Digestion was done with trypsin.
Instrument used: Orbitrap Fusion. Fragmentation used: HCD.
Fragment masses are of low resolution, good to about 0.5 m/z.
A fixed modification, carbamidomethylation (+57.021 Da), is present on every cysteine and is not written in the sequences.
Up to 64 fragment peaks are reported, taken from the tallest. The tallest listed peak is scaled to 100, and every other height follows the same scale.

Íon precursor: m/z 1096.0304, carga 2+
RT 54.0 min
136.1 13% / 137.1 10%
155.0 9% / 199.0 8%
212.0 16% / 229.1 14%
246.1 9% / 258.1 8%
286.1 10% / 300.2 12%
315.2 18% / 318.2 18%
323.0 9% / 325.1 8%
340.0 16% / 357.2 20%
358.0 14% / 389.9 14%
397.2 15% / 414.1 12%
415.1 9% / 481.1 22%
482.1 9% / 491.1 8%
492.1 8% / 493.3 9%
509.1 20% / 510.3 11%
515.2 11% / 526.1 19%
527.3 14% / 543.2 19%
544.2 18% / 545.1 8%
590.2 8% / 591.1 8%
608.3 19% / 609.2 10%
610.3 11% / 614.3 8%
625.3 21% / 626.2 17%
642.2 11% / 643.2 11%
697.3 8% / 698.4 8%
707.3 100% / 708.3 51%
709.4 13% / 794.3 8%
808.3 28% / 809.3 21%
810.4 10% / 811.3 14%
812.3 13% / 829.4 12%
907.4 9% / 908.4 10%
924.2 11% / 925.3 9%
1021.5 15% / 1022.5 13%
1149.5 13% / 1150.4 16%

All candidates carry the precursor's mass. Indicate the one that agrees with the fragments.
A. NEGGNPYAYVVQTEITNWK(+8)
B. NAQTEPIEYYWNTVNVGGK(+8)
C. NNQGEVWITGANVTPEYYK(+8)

Candidate C.

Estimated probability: 99%
Peak labels:
ion	m/z
Y immonium	136.1
y1	155.0
b2-NH3	212.0
b2	229.1
y2-H2O	300.2
y2	318.2
b3-NH3	340.0
b3	357.2
b4-NH3	397.2
b4	414.1
y3	481.1
y3 isotope	482.1
a5	515.2
b5-NH3	526.1
b5	543.2
y4	610.3
a6	614.3
b6-NH3	625.3
b6	642.2
y5	707.3
y5 isotope	708.3
y6	808.3
b7-NH3	811.3
y7	907.4
y8	1021.5
y10	1149.5